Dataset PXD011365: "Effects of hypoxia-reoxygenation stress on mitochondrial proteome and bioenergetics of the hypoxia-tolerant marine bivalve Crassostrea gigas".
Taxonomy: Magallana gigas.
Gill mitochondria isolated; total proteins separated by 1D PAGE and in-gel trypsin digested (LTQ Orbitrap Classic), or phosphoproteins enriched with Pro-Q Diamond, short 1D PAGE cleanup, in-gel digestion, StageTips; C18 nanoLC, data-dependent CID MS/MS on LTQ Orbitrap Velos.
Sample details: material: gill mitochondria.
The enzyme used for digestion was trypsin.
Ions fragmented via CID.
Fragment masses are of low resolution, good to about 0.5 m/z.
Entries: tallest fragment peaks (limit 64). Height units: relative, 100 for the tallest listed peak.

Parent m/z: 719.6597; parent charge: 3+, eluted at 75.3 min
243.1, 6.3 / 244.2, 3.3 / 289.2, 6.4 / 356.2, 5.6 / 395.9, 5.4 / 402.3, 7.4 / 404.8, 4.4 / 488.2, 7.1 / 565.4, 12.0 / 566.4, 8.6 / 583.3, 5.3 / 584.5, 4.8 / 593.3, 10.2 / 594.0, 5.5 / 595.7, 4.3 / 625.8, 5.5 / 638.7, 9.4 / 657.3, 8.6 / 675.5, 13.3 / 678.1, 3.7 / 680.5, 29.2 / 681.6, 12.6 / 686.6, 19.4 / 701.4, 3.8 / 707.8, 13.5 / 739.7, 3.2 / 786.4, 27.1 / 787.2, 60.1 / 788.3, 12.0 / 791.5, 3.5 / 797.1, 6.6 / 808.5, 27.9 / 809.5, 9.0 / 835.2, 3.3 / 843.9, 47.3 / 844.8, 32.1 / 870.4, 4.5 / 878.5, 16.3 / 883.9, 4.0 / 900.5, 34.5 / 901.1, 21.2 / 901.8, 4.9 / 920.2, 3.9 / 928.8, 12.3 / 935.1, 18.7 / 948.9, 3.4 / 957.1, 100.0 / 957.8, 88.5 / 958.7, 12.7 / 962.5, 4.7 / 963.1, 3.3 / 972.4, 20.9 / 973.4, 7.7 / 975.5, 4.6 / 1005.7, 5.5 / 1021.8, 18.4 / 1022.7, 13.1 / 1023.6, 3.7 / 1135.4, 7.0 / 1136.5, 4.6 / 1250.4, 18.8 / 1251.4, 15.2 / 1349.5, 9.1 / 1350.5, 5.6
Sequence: LGMPEEEWYDVQDYLNR - 0.99
Mods: none
Theoretical neutral mass: 2155.9521 Da
Intensity explained: 31%
Precursor neutral mass: 2155.957 Da
Interpreted peaks:
y(5) 680.5
y(6) 808.5
b(7) 786.4
b(8) 972.4
y(10)^2 686.6
b(15)^2 935.1
b(14)^2 878.5
b(11)^2 675.5
y(5) M+1 681.6
y(14)^2 928.8
y(4) 565.4
y(9)^2 593.3
y(6) M+1 809.5
b(6) 657.3
b(8) M+1 973.4
y(3) 402.3
b(13)^2 797.1
y(2) 289.2
b(10)^2 625.8
y(6)^2 404.8
y(6)-17 791.5